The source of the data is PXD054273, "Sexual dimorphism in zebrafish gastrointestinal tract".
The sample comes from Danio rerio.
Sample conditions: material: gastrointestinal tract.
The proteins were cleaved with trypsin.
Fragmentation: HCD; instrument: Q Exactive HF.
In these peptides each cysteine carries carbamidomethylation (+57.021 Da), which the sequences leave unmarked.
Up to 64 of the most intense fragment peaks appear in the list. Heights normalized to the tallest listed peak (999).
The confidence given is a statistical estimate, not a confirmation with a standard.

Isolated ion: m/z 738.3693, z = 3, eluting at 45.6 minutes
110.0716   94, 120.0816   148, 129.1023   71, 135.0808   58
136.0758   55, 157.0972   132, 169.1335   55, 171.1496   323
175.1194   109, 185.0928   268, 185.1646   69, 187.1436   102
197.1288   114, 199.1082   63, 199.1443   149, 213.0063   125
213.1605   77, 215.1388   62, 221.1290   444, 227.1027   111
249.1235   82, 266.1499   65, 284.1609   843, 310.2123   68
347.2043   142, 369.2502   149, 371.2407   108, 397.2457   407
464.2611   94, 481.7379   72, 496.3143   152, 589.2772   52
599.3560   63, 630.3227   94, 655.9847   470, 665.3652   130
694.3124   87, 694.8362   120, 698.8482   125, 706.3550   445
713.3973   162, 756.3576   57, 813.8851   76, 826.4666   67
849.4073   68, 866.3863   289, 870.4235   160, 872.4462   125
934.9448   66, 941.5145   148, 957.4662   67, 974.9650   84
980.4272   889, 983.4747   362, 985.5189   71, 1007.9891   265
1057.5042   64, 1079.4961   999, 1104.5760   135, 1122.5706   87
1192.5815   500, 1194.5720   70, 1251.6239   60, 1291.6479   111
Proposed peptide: VVTTDHATHFYDINEVPVR (0.99)
Modifications: none | Explained intensity: 24% | Source protein: Phosphopantothenoylcysteine decarboxylase isoform X1 (ppcdc, A0AC58HSX1) | Position in protein: 81-99
Peaks accounted for:
| m/z | ion |
|---|---|
| 706.3550 | b7-H2O+ |
| 171.1496 | a2+ |
| 1007.9891 | y17++ |
| 713.3973 | y6+ |
| 199.1443 | b2+ |
| 120.0816 | imm(F) |
| 941.5145 | y8+ |
| 1104.5760 | y9+ |
| 175.1194 | y1+ |
| 371.2407 | y3+ |
| 110.0716 | imm(H) |
| 694.3124 | b12++ |
| 481.7379 | b9++ |
| 849.4073 | y14++ |
| 826.4666 | y7+ |
| 957.4662 | y16++ |
| 1057.5042 | y18++ |
| 599.3560 | y5+ |
| 1251.6239 | y10+ |
| 136.0758 | imm(Y) |
Apparently also in the isolation window: SPVIVNCPFDATR (2+, m/z 738.37): b2+ 185.0928, b3+ 284.1609, y3+ 347.2043, b4+ 397.2457, b5+ 496.3143, y7+ 866.3863, y8+ 980.4272, y9+ 1079.4961, y10+ 1192.5815, y11+ 1291.6479